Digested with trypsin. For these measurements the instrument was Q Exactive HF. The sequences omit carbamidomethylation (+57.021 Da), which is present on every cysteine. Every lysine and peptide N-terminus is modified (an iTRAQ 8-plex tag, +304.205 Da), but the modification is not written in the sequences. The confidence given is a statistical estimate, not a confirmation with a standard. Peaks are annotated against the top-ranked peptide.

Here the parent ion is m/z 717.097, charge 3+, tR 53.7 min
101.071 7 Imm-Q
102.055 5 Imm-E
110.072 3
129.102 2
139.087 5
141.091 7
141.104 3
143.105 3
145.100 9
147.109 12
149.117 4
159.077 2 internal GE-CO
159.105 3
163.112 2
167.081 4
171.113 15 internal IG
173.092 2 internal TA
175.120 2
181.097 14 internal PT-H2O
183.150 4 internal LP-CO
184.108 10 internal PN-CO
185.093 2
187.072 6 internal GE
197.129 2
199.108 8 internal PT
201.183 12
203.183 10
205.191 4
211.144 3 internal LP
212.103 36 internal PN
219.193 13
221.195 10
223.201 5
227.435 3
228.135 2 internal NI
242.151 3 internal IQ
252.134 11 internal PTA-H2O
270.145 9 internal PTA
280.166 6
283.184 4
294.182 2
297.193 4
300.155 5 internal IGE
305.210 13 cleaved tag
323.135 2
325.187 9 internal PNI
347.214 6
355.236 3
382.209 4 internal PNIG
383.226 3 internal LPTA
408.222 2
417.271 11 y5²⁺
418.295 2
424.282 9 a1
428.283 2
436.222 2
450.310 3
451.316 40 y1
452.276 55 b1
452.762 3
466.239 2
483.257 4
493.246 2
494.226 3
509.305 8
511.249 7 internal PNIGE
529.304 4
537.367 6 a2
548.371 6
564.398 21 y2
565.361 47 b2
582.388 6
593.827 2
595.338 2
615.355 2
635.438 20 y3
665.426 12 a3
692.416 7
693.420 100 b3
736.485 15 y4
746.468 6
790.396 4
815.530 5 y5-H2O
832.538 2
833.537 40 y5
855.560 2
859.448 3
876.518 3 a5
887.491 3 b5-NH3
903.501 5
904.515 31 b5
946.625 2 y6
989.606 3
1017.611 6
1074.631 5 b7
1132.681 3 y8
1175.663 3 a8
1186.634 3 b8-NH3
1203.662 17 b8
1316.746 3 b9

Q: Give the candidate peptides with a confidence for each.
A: {"FIQPNIGELPTALK": "almost certain"}

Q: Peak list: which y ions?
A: y1, y2, y3, y4, y5, y6 and y8.